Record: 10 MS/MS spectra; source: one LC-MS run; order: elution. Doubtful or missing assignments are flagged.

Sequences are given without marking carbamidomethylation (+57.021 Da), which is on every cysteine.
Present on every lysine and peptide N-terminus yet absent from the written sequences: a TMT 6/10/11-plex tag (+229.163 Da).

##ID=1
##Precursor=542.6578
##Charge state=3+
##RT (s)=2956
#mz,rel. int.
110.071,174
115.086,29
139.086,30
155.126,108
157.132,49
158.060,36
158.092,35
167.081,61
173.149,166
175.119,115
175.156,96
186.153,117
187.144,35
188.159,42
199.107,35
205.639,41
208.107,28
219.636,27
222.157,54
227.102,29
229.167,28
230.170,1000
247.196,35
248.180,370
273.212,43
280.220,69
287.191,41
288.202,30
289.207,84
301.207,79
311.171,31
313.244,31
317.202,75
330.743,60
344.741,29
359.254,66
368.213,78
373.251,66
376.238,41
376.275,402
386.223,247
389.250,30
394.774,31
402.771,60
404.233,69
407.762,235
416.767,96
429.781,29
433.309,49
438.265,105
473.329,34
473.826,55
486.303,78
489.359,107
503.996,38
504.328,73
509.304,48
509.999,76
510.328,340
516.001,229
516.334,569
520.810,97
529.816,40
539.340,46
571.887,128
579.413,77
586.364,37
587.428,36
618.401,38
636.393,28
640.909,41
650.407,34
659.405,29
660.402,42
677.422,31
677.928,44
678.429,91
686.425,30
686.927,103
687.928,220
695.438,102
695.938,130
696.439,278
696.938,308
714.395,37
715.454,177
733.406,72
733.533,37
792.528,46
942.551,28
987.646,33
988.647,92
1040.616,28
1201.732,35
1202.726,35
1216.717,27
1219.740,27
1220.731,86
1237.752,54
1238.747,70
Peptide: SS[Phospho]PVNVKK
Estimated confidence: 70%
Competing matches: nothing close
Peak assignments: [(230.170, "intact tag"), (289.207, "a1"), (317.202, "b1"), (376.275, "y1"), (386.223, "b2-H3PO4"), (473.826, "y4^2+"), (509.999, "precursor-H3PO4^3+"), (571.887, "y6^2+"), (733.533, "y2")]

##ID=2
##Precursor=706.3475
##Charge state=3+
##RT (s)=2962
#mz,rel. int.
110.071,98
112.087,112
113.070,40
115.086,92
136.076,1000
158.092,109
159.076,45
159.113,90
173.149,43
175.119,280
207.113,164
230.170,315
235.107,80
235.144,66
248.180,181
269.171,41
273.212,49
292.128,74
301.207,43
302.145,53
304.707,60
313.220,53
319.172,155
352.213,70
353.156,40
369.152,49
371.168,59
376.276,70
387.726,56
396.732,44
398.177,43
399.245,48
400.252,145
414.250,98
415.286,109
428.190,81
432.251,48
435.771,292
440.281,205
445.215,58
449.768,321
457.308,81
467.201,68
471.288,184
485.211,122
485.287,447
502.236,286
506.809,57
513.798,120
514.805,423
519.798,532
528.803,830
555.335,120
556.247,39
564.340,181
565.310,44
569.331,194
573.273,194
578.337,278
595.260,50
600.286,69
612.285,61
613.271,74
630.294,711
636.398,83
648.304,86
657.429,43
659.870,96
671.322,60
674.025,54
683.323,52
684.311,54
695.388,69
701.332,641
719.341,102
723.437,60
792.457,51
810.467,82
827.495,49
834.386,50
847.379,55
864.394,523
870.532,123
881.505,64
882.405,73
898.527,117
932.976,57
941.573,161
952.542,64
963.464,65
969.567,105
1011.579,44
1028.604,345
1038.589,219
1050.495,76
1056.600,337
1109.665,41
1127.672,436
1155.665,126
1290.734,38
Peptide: ARPVSSAASVYAGAGGS[Phospho]GSR
Estimated confidence: 98%
Competing matches: nothing close
Peak assignments: [(112.087, "imm(R-NH3)"), (136.076, "imm(Y)"), (158.092, "y1-NH3"), (159.076, "internal SA"), (175.119, "y1"), (207.113, "internal YA-CO"), (230.170, "intact tag"), (235.107, "internal YA"), (269.171, "b3-NH3^2+"), (273.212, "a1"), (292.128, "internal YAG"), (301.207, "b1"), (302.145, "y3-NH3"), (319.172, "y3"), (414.250, "b6^2+"), (440.281, "b2-NH3"), (445.215, "y5-H3PO4"), (449.768, "b7^2+"), (457.308, "b2"), (485.287, "b8^2+"), (502.236, "y6-H3PO4"), (519.798, "b9-H2O^2+"), (528.803, "b9^2+"), (569.331, "b10-H2O^2+"), (573.273, "y7-H3PO4"), (578.337, "b10^2+"), (630.294, "y8-H3PO4"), (636.398, "b4-NH3"), (659.870, "b11^2+"), (695.388, "b12^2+"), (701.332, "y9-H3PO4"), (723.437, "b5-NH3"), (810.467, "b6-NH3"), (827.495, "b6"), (864.394, "y10-H3PO4"), (870.532, "a7"), (881.505, "b7-NH3"), (898.527, "b7"), (941.573, "a8"), (952.542, "b8-NH3"), (963.464, "y11-H3PO4"), (969.567, "b8"), (1028.604, "a9"), (1038.589, "b9-H2O"), (1050.495, "y12-H3PO4"), (1056.600, "b9"), (1127.672, "a10"), (1155.665, "b10")]

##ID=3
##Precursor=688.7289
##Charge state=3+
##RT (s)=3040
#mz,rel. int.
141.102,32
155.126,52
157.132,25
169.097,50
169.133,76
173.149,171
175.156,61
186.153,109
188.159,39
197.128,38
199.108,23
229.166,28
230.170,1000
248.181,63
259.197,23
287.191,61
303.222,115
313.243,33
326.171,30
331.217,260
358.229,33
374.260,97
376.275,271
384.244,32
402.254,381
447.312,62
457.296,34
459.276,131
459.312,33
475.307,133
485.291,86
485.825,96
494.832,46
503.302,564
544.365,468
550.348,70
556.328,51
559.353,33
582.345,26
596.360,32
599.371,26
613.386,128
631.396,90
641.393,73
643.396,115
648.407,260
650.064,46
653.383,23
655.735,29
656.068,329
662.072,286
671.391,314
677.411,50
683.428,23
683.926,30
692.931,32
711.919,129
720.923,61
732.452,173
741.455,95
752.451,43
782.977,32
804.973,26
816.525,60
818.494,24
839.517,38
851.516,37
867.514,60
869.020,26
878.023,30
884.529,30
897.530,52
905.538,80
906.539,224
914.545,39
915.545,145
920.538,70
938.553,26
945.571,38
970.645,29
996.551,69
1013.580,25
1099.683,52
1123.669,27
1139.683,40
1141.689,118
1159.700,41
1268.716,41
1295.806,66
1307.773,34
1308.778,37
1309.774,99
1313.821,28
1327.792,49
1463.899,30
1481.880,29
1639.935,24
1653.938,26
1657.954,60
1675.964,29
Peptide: TATPAPVEKS[Phospho]PAK
Estimated confidence: 99%
Competing matches: nothing close
Peak assignments: [(141.102, "internal PA-CO"), (169.097, "internal PA"), (169.133, "internal PV-CO"), (197.128, "internal PV"), (199.108, "internal TP"), (230.170, "intact tag"), (303.222, "a1"), (326.171, "internal PVE"), (331.217, "b1"), (374.260, "a2"), (376.275, "y1"), (384.244, "b2-H2O"), (402.254, "b2"), (447.312, "y2"), (475.307, "a3"), (485.291, "b3-H2O"), (485.825, "y5-H3PO4^2+"), (503.302, "b3"), (544.365, "y3"), (550.348, "y6-H3PO4^2+"), (582.345, "b4-H2O"), (613.386, "y4-H3PO4"), (643.396, "a5"), (648.407, "y8-H3PO4^2+"), (653.383, "b5-H2O"), (656.068, "precursor-H3PO4^3+"), (671.391, "b5"), (677.411, "b9^2+"), (683.428, "internal PVEK"), (683.926, "y9-H3PO4^2+"), (711.919, "b10-H3PO4^2+"), (732.452, "y10-H3PO4^2+"), (782.977, "y11-H3PO4^2+"), (818.494, "y12-H3PO4^2+"), (839.517, "a7"), (851.516, "internal PAPVEK"), (867.514, "b7"), (970.645, "y5-H3PO4"), (996.551, "b8"), (1099.683, "y6-H3PO4"), (1295.806, "y8-H3PO4"), (1463.899, "y10-H3PO4")]

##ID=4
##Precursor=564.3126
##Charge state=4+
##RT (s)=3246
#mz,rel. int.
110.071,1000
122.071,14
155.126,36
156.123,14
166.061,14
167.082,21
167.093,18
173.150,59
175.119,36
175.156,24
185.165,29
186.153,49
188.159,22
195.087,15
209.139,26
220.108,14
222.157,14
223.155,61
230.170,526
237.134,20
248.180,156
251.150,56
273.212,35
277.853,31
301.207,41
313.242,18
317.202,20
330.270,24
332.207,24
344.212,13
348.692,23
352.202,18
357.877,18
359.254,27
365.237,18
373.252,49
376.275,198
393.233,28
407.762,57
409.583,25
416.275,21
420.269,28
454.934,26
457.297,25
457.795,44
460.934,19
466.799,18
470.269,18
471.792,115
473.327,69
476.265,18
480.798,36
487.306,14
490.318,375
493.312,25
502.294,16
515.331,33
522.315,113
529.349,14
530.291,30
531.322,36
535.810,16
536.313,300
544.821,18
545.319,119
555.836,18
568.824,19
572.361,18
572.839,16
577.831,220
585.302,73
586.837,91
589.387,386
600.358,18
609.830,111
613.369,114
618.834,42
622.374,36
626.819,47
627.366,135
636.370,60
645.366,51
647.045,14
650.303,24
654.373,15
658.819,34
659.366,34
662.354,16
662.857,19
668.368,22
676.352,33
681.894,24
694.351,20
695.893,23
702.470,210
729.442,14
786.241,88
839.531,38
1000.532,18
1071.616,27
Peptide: ASKS[Phospho]QEM[Oxidation]VHLVNK
Estimated confidence: 90%
Competing matches: AS[Phospho]KSQEM[Oxidation]VHLVNK (10%)
Same sequence; the site is what is uncertain.
Peak assignments, assuming the first: [(110.071, "imm(H)"), (209.139, "internal VH-CO"), (223.155, "internal HL-CO"), (230.170, "intact tag"), (237.134, "internal VH"), (251.150, "internal HL"), (273.212, "a1"), (301.207, "b1"), (373.252, "b3^2+"), (376.275, "y1"), (407.762, "b4-H3PO4^2+"), (420.269, "y5^2+"), (471.792, "b5-H3PO4^2+"), (490.318, "y2"), (536.313, "b6-H3PO4^2+"), (572.361, "y3-NH3"), (585.302, "b6^2+"), (589.387, "y3"), (609.830, "b7-H3PO4^2+"), (650.303, "b7-NH3^2+"), (658.819, "b7^2+"), (659.366, "b8-H3PO4^2+"), (702.470, "y4"), (839.531, "y5"), (1071.616, "b6-H3PO4")]

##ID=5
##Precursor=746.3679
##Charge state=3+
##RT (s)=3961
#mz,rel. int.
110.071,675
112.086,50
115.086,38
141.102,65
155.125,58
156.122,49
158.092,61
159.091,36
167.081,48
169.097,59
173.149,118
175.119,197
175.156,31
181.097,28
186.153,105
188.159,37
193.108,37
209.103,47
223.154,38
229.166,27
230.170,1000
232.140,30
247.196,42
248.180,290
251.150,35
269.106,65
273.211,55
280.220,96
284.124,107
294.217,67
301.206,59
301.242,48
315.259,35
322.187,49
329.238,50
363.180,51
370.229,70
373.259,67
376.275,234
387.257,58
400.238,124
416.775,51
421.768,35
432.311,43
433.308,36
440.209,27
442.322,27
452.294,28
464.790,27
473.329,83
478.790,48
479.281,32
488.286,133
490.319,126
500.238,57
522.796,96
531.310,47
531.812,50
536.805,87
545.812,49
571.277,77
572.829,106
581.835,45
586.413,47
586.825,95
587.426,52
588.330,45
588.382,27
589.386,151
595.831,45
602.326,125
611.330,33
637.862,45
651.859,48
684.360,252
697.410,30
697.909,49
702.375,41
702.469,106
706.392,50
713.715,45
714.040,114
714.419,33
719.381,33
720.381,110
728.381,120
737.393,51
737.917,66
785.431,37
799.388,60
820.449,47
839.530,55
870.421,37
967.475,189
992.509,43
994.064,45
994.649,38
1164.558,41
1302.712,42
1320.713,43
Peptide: KWS[Phospho]N[Deamidated]SQPADLAHMGR
Estimated confidence: 85%
Competing matches: nothing close
Peak assignments: [(110.071, "imm(H)"), (112.086, "imm(R-NH3)"), (158.092, "y1-NH3"), (159.091, "imm(W)"), (175.119, "y1"), (230.170, "intact tag"), (232.140, "y2"), (284.124, "internal PAD"), (294.217, "b1^2+"), (322.187, "internal LAH"), (363.180, "y3"), (387.257, "b2^2+"), (421.768, "b3-H3PO4^2+"), (479.281, "b4-H3PO4^2+"), (500.238, "y4"), (522.796, "b5-H3PO4^2+"), (571.277, "y5"), (586.825, "b6-H3PO4^2+"), (587.426, "b1"), (684.360, "y6"), (713.715, "precursor-H3PO4^3+"), (728.381, "b9-H3PO4^2+"), (799.388, "y7"), (820.449, "b11-H3PO4^2+"), (870.421, "y8"), (967.475, "y9"), (1164.558, "y11-H2O")]

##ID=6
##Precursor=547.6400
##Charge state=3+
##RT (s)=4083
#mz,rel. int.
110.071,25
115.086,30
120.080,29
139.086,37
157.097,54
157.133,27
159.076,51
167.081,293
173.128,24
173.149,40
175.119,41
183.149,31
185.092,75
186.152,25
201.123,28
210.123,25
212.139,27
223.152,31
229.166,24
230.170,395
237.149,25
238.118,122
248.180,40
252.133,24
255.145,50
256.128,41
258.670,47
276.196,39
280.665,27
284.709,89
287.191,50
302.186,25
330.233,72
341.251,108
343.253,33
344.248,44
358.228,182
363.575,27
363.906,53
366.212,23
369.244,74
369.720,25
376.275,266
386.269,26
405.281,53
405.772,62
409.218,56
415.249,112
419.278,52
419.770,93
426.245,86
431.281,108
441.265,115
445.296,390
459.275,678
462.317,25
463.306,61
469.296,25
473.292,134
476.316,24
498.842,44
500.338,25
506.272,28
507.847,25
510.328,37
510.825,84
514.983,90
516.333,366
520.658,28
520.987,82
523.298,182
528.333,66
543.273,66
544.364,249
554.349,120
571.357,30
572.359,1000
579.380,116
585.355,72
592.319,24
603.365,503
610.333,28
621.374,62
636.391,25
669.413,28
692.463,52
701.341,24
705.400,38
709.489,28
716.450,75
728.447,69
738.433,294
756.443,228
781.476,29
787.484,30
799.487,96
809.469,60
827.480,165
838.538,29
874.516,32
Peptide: GATLPSALSAS[Phospho]K
Estimated confidence: 99%
Competing matches: nothing close
Peak assignments: [(157.097, "internal PS-CO"), (159.076, "internal SA"), (167.081, "internal PS-H2O"), (173.128, "internal LS-CO"), (185.092, "internal PS"), (201.123, "internal LS"), (223.152, "y2-H3PO4^2+"), (230.170, "intact tag"), (238.118, "internal PSA-H2O"), (256.128, "internal PSA"), (258.670, "y3-H3PO4^2+"), (287.191, "b1"), (302.186, "y4-H3PO4^2+"), (330.233, "a2"), (358.228, "b2"), (376.275, "y1"), (431.281, "a3"), (441.265, "b3-H2O"), (445.296, "y2-H3PO4"), (459.275, "b3"), (514.983, "precursor-H3PO4^3+"), (516.333, "y3-H3PO4"), (543.273, "y2"), (544.364, "a4"), (554.349, "b4-H2O"), (572.359, "b4"), (603.365, "y4-H3PO4"), (669.413, "b5"), (701.341, "y4"), (716.450, "y5-H3PO4"), (728.447, "a6"), (738.433, "b6-H2O"), (756.443, "b6"), (787.484, "y6-H3PO4"), (799.487, "a7"), (809.469, "b7-H2O"), (827.480, "b7"), (874.516, "y7-H3PO4")]

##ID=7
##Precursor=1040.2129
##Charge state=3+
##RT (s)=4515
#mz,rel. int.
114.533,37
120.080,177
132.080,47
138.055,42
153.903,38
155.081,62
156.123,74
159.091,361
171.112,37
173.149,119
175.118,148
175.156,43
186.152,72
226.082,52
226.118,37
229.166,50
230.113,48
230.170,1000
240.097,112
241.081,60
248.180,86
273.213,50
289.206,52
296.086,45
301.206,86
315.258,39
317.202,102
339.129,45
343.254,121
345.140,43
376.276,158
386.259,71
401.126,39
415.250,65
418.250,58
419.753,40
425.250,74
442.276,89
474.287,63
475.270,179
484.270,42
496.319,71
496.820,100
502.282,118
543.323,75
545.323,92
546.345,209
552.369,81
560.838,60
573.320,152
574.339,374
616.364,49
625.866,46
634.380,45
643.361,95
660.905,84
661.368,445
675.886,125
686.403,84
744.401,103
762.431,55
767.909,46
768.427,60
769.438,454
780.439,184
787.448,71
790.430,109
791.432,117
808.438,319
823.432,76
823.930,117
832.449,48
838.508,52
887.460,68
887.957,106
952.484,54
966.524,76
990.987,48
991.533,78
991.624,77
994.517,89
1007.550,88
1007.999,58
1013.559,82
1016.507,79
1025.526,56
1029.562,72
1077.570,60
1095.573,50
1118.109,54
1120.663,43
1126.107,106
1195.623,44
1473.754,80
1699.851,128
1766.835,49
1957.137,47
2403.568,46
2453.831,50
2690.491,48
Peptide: ANSALT[Phospho]PPKPESGLTLQESNTPGLR as its M+2 isotope
Estimated confidence: 65%
Competing matches: ANSALTPPKPESGLT[Phospho]LQESNTPGLR as its M+2 isotope (15%); ANSALTPPKPES[Phospho]GLTLQESNTPGLR as its M+2 isotope (10%)
Same sequence; the site is what is uncertain.
Peak assignments, assuming the first: [(175.118, "y1"), (230.170, "intact tag"), (273.213, "a1"), (301.206, "b1"), (415.250, "b2"), (425.250, "y4-NH3"), (442.276, "y4"), (474.287, "a3"), (484.270, "b3-H2O"), (502.282, "b3"), (543.323, "y5"), (545.323, "a4"), (573.320, "b4"), (660.905, "b9-H3PO4^2+"), (686.403, "b5"), (744.401, "y7"), (769.438, "b6-H3PO4")]

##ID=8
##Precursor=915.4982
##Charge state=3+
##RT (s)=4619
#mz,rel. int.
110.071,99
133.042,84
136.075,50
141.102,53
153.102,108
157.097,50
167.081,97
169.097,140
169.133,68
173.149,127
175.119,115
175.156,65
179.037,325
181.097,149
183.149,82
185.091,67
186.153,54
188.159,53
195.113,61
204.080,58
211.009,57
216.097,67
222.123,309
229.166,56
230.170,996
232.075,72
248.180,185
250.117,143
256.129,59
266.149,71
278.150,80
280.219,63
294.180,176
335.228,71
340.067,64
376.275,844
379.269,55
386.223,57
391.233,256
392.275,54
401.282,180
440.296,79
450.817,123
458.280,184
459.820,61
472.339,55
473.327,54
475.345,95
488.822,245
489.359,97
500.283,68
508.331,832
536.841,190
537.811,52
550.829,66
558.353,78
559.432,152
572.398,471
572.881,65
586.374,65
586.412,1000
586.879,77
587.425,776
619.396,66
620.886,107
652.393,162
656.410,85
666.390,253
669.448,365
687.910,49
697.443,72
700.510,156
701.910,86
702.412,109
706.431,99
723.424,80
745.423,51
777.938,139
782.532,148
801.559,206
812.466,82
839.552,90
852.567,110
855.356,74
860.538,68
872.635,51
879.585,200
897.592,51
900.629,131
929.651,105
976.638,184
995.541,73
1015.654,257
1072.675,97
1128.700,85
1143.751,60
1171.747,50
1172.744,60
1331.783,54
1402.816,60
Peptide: KLTVN[Deamidated]GVCAS[Phospho]T[Phospho]PPLTPIK
Estimated confidence: 85%
Competing matches: nothing close
Peak assignments: [(133.042, "imm(C(cam))"), (157.097, "internal GV"), (195.113, "internal PP"), (204.080, "internal CA-CO"), (230.170, "intact tag"), (232.075, "internal CA"), (335.228, "y4-H2O^2+"), (376.275, "y1"), (392.275, "b3-H2O^2+"), (401.282, "b3^2+"), (440.296, "y6-H2O^2+"), (450.817, "b4^2+"), (488.822, "y7-H2O^2+"), (489.359, "y2"), (508.331, "b5^2+"), (536.841, "b6^2+"), (559.432, "a1"), (586.374, "b7^2+"), (586.412, "y3"), (586.879, "b7^2+ iso1"), (587.425, "b1"), (666.390, "b8^2+"), (669.448, "y4-H2O"), (700.510, "b2"), (701.910, "b9^2+"), (702.412, "b9^2+ iso1"), (782.532, "y5-H2O"), (801.559, "b3"), (872.635, "a4"), (879.585, "y6-H2O"), (897.592, "y6"), (900.629, "b4"), (976.638, "y7-H2O"), (1015.654, "b5"), (1072.675, "b6"), (1143.751, "a7"), (1171.747, "b7"), (1172.744, "b7 iso1"), (1331.783, "b8"), (1402.816, "b9")]

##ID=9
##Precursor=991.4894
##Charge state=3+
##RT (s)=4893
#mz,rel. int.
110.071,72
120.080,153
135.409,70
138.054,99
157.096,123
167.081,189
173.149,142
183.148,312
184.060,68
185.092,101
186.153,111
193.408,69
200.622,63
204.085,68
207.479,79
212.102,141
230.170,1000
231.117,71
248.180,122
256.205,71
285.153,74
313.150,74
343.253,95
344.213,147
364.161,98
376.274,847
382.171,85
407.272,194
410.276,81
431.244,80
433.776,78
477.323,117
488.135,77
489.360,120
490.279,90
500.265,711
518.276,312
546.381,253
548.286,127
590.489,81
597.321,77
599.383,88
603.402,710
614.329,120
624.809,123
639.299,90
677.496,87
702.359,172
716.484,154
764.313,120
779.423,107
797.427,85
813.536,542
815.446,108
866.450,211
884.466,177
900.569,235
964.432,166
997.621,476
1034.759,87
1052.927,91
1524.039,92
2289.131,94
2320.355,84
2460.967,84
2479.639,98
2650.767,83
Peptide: NSSPSIS[Phospho]PNTSFTSDGSPSPLGGIK
Estimated confidence: 99%
Competing matches: nothing close
Peak assignments: [(120.080, "imm(F)"), (157.096, "internal SP-CO"), (167.081, "internal SP-H2O"), (185.092, "internal SP"), (212.102, "internal PN"), (230.170, "intact tag"), (313.150, "internal PNT"), (344.213, "b1"), (376.274, "y1"), (407.272, "y6^2+"), (431.244, "b2"), (489.360, "y2"), (490.279, "a3"), (500.265, "b3-H2O"), (518.276, "b3"), (546.381, "y3"), (597.321, "b4-H2O"), (603.402, "y4"), (702.359, "b5"), (716.484, "y5"), (797.427, "b6-H2O"), (813.536, "y6"), (815.446, "b6"), (884.466, "b7-H3PO4"), (900.569, "y7"), (964.432, "b7-H2O"), (997.621, "y8")]

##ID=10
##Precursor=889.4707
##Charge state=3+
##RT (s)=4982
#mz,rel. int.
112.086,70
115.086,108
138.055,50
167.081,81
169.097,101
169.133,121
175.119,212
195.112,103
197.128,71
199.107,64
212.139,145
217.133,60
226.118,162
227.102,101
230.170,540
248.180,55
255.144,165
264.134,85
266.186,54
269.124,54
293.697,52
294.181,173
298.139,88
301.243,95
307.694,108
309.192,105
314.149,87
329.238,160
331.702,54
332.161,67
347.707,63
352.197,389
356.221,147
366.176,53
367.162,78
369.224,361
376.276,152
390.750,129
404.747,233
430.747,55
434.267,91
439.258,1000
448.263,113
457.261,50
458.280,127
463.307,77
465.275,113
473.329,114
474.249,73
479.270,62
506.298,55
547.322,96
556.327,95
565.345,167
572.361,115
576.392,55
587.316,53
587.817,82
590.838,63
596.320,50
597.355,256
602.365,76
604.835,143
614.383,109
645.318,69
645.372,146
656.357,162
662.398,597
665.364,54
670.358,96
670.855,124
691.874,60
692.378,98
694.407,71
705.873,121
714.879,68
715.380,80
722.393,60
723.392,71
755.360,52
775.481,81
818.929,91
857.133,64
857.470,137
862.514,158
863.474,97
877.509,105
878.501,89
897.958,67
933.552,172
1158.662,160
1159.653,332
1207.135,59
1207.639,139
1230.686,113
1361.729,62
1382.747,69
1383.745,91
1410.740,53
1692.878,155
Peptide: VERPPS[Phospho]PFSMAPQASLPPVPPR
Estimated confidence: 70%
Competing matches: VERPPSPFS[Phospho]MAPQASLPPVPPR (30%)
Same sequence; the site is what is uncertain.
Peak assignments, assuming the first: [(112.086, "imm(R-NH3)"), (169.097, "internal AP"), (169.133, "internal PV-CO"), (175.119, "y1"), (195.112, "internal PP"), (197.128, "internal PV"), (226.118, "internal PQ"), (230.170, "intact tag"), (255.144, "y2-NH3"), (294.181, "internal PPV"), (301.243, "a1"), (307.694, "b3^2+"), (314.149, "internal PFS-H2O"), (329.238, "b1"), (331.702, "y6^2+"), (332.161, "internal PFS"), (347.707, "b4-NH3^2+"), (352.197, "y3-NH3"), (356.221, "b4^2+"), (369.224, "y3"), (404.747, "b5^2+"), (439.258, "b6-H3PO4^2+"), (458.280, "b2"), (565.345, "y5"), (597.355, "b3-NH3"), (604.835, "b9-H3PO4^2+"), (614.383, "b3"), (645.372, "y6-NH3"), (662.398, "y6"), (670.358, "b10-H3PO4^2+"), (670.855, "b10-H3PO4^2+ iso1"), (694.407, "b4-NH3"), (705.873, "b11-H3PO4^2+"), (715.380, "y14-H2O^2+"), (775.481, "y7"), (862.514, "y8"), (877.509, "b6-H3PO4"), (933.552, "y9"), (1158.662, "y11"), (1410.740, "b11-H3PO4")]

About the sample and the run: The sample comes from Homo sapiens. Protein cleavage by trypsin. Analysis was carried out on Q Exactive.